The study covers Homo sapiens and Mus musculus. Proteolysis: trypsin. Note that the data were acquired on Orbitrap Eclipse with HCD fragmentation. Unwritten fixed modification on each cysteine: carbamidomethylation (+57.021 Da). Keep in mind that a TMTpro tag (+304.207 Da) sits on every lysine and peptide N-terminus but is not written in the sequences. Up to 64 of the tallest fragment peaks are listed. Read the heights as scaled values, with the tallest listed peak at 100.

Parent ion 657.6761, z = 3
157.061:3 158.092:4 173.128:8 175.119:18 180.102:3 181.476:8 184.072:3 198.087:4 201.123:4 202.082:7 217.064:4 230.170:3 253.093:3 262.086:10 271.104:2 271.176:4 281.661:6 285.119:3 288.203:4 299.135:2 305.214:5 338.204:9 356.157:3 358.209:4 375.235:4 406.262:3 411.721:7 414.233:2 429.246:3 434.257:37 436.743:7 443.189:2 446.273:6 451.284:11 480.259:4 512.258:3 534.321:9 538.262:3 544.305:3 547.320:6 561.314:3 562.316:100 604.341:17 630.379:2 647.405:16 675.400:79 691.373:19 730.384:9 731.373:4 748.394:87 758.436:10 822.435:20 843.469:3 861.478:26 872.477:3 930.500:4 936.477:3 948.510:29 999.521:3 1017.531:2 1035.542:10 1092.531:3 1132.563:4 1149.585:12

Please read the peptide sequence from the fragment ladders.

The precursor has m/z 657.6761 and charge 3+, which gives a neutral mass of 1970.006 Da.

Starting from water plus a proton (19.018), the y series reads from the C-terminus:
y1 175.119: +156.101 = R
y2 288.203: +113.084 = L/I
y3 375.235: +87.032 = S
y4 446.273: +71.038 = A
y5 547.320: +101.047 = T
y6 604.341: +57.021 = G
y7 691.373: +87.032 = S
y8 748.394: +57.021 = G
y9 861.478: +113.084 = L/I
y10 948.510: +87.032 = S
y11 1035.542: +87.032 = S
y12 1149.585: +114.043 = N
Step from the final y ion to the whole peptide (MH+): 821.43 = a gap, left open

Series: b; read from: N-terminus; start: a proton (1.007):
b1 434.257: +433.250 = E with the terminal +304.21
b2 562.316: +128.059 = Q
b3 675.400: +113.084 = L/I
b4 822.435: +147.035 = M(+15.99)
b5 936.477: +114.042 = N

The matched peptide is EQLM(+15.99)NSSLGSGTASLR, calculated mass 1970.006 Da. Caveat: nothing in these steps tells L from I.

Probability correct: 99%
Peak assignments: {"b2": 562.316, "y8": 748.394, "b3": 675.400, "b1": 434.257, "y10": 948.510, "y9": 861.478, "b4": 822.435, "y7": 691.373, "y1": 175.119, "y6": 604.341, "a3": 647.405, "y12": 1149.585, "y11": 1035.542, "b4-CH4SO": 758.436, "internal-M(+15.99)N": 262.086, "a2": 534.321, "y8-H2O": 730.384, "internal-SL-CO": 173.128, "internal-NS": 202.082, "y5": 547.320, "y4": 446.273, "tag ion": 305.214, "y2": 288.203, "y3": 375.235, "y3-NH3": 358.209, "y8-NH3": 731.373, "y2-NH3": 271.176, "y10-H2O": 930.500, "y12-NH3": 1132.563, "y1-NH3": 158.092, "internal-SL": 201.123, "a1": 406.262, "b5-CH4SO": 872.477, "b2-H2O": 544.305, "b7-H2O": 1092.531, "b5": 936.477, "internal-NS-H2O": 184.072, "y9-H2O": 843.469, "y4-NH3": 429.246, "y11-H2O": 1017.531}